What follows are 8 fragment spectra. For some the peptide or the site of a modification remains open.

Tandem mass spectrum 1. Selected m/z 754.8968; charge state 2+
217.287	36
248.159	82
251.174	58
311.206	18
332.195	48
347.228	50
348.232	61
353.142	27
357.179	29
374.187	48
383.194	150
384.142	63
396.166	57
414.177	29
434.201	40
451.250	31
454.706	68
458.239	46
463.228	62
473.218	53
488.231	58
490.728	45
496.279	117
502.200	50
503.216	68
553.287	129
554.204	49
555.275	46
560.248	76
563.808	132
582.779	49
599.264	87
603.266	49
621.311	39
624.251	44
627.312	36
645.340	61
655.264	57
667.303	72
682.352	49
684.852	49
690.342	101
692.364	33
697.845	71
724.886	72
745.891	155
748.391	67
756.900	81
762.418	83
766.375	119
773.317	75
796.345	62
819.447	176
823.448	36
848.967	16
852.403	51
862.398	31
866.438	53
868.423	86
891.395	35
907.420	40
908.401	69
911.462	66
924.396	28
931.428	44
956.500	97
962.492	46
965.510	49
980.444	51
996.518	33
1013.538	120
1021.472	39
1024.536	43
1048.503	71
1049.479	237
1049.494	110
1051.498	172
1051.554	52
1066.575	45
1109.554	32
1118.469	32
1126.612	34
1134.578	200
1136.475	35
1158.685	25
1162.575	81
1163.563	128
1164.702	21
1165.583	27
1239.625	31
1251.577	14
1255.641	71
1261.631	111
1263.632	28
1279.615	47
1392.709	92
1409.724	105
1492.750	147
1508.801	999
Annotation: 248.159 y2, 347.228 y3, 374.187 b7++, 383.194 b3, 496.279 b4, 553.287 b5, 563.808 y11++, 692.364 y13++, 745.891 parent-H2O++, 762.418 y7, 819.447 y8, 907.420 b8, 956.500 y9, 1013.538 y10, 1049.479 b10, 1126.612 y11, 1134.578 a11, 1162.575 b11, 1255.641 y12, 1261.631 b12, 1508.801 parent
Candidate sequences:
* [Delta:H(2)C(2)]-VQELGHGC[Carbamidomethyl]AALVTK, 0.85
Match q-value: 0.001

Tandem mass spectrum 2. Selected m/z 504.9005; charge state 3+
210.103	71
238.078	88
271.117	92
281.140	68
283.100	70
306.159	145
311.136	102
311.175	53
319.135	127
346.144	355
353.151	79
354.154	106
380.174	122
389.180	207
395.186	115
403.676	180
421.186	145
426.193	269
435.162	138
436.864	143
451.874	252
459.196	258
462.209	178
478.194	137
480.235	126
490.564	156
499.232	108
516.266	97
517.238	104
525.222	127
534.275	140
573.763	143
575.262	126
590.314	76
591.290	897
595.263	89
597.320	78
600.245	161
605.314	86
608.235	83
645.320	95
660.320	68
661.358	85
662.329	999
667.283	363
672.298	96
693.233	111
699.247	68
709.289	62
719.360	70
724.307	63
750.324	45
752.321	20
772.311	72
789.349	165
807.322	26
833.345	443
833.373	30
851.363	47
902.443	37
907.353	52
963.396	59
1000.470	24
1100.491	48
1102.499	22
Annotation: 306.159 y2, 421.186 y3, 499.232 parent-NH3+++, 516.266 y4-H2O, 517.238 y4-NH3, 534.275 y4, 573.763 y11++, 591.290 y5, 595.263 b13-H2O++, 662.329 y6, 667.283 b7, 750.324 b8, 833.345 b9-H2O, 851.363 b9
Candidate sequences:
* AAHSEGNT[Dehydrated]TAGLDMR, 0.50
* AAHSEGNTT[Dehydrated]AGLDMR, 0.30
Same sequence; the site is what is uncertain.

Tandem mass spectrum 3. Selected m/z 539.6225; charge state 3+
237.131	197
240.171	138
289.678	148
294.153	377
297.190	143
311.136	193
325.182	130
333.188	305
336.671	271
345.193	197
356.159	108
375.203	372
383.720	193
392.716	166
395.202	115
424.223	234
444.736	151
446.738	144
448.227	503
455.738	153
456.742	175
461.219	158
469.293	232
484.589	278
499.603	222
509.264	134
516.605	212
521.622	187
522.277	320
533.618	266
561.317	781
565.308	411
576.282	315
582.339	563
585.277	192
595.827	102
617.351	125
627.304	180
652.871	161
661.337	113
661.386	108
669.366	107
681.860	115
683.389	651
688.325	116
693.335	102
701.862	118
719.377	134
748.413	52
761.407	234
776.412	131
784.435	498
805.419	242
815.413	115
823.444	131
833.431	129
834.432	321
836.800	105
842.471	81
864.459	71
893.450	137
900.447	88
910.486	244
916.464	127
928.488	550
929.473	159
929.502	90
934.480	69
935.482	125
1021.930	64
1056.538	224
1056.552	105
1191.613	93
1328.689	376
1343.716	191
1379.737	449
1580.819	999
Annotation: -
Candidate sequences: no confident match

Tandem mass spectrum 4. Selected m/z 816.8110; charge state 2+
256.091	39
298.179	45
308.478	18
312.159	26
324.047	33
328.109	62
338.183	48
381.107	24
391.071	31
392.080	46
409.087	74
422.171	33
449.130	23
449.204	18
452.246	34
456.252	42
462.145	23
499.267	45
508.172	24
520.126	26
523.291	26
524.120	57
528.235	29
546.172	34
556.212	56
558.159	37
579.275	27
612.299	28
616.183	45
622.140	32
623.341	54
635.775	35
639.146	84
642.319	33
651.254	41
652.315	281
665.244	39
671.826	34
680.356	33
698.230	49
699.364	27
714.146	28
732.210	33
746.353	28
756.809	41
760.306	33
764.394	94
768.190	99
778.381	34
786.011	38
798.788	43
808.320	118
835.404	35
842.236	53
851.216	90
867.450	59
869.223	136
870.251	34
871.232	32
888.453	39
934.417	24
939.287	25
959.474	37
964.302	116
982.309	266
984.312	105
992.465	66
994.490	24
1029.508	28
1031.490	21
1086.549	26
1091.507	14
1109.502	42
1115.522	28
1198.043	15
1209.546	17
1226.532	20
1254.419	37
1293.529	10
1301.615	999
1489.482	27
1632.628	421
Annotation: 298.179 internal IPS, 338.183 y2, 391.071 b3-H2O, 409.087 b3, 524.120 b4, 639.146 b5, 764.394 y6, 768.190 b6, 851.216 b7-H2O, 869.223 b7, 964.302 b8-H2O, 982.309 b8, 994.490 y8, 1091.507 y9-H2O, 1109.502 y9, 1632.628 parent
Candidate sequences:
* C[Cysteinyl]GEDDETIPSEYR, 0.85
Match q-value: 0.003

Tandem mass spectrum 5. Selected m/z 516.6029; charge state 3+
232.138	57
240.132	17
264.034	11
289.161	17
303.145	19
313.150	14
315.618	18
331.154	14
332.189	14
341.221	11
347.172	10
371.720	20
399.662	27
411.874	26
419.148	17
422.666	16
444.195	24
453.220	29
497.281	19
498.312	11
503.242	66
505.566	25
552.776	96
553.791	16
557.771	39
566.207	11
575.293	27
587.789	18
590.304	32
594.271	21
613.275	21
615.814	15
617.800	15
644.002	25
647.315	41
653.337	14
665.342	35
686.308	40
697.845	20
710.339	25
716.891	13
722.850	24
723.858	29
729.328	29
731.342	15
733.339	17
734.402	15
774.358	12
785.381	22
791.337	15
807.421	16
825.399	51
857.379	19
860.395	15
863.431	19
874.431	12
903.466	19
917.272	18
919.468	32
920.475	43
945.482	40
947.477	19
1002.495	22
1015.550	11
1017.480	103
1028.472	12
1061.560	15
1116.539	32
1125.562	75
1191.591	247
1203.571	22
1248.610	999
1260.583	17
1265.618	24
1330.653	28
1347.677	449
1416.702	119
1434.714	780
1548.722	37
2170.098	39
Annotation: 232.138 y2, 347.172 y3, 503.242 y8++, 552.776 y9++, 587.789 y10-NH3++, 615.814 y11-H2O++, 665.342 y12-H2O++, 686.308 y6, 825.399 y7-NH3, 1191.591 y10, 1248.610 y11, 1330.653 y12-NH3, 1347.677 y12, 1416.702 y13-H2O, 1434.714 y13
Candidate sequences:
* LSVGSVYRPNQN[Deamidated]GR, 0.95
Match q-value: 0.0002

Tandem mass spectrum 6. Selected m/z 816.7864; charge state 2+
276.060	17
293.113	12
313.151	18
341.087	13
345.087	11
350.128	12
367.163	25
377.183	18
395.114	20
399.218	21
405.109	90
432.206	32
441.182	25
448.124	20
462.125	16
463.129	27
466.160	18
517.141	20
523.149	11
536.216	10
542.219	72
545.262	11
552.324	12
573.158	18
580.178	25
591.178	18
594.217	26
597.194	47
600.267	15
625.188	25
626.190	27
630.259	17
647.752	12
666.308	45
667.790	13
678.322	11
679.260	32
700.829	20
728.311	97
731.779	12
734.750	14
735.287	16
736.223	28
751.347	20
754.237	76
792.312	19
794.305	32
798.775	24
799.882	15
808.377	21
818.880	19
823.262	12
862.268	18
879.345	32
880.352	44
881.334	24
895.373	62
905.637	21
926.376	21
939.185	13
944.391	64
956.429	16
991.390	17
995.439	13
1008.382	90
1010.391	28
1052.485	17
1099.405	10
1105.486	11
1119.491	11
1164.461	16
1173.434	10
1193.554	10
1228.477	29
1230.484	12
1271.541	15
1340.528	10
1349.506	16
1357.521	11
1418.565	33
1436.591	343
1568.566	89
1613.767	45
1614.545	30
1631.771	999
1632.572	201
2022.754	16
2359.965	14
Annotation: 276.060 b2, 405.109 b3, 441.182 y3, 462.125 b4, 597.194 a5, 625.188 b5, 679.260 y11++, 728.311 y6-CH4SO, 735.287 y5, 736.223 b6-H2O, 754.237 b6, 792.312 y6, 823.262 b7-H2O, 879.345 y7, 944.391 y8-CH4SO, 1008.382 y8, 1228.477 y10, 1357.521 y11, 1632.572 parent
Candidate sequences:
* C[Carbamidomethyl]DEGYESGFM[Oxidation]M[Dioxidation]MK, 0.20
* C[Carbamidomethyl]DEGYESGFM[Oxidation]MM[Dioxidation]K, 0.20
Same sequence; the site is what is uncertain.

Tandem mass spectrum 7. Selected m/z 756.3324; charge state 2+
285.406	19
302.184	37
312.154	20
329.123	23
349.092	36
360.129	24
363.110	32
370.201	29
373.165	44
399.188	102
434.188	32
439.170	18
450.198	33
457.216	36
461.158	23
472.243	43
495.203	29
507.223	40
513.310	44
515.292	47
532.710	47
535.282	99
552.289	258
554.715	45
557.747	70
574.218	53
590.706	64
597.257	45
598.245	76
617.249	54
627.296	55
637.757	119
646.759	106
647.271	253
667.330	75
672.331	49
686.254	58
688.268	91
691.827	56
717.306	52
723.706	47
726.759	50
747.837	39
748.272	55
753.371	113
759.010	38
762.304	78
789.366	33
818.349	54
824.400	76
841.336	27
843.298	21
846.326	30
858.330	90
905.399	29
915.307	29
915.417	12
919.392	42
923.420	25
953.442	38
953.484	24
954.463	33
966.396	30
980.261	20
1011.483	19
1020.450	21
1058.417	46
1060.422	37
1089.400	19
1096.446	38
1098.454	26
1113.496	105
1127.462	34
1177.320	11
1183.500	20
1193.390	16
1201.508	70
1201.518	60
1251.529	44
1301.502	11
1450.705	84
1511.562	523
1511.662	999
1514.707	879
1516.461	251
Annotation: 312.154 b3, 399.188 b4, 552.289 y5, 617.249 b12-H2O++, 688.268 b6, 753.371 y7, 824.400 y8, 846.326 b8, 953.442 y9, 1096.446 y10-NH3, 1183.500 y11-NH3, 1251.529 b12, 1511.662 parent
Candidate sequences:
* [Delta:H(2)C(2)]-DGISC[Carbamidomethyl]EASNPHGNK, 0.25

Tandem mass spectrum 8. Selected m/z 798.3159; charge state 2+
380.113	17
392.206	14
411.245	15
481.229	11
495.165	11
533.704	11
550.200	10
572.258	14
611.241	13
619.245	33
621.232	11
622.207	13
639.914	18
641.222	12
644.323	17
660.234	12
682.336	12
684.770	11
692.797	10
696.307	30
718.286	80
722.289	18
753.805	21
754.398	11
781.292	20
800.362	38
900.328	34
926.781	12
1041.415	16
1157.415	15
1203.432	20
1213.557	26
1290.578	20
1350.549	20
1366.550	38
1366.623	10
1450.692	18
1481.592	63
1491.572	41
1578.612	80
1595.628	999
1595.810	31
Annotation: -
Candidate sequences: unassigned

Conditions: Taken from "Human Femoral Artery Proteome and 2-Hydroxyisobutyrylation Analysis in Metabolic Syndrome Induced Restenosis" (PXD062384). The biological source of the sample is Homo sapiens. Proteins were cut into peptides with trypsin. Instrument | timsTOF Pro. Processing: isotope clusters collapsed and converted to charge 1; other peaks left as measured.